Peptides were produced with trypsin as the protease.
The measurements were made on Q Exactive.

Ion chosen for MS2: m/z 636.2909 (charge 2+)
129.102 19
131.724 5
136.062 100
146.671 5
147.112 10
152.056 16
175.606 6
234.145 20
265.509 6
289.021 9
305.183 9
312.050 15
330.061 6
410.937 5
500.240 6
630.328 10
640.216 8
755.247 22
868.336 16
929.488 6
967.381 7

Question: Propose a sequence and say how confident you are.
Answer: [Acetyl]-TEHDDDLVASK - 0.99

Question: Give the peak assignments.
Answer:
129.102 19 y1-H2O
131.724 5 none
136.062 100 none
146.671 5 none
147.112 10 y1
152.056 16 none
175.606 6 none
234.145 20 y2
265.509 6 none
289.021 9 none
305.183 9 y3
312.050 15 none
330.061 6 none
410.937 5 none
500.240 6 y9++
630.328 10 none
640.216 8 b5
755.247 22 b6
868.336 16 b7
929.488 6 none
967.381 7 none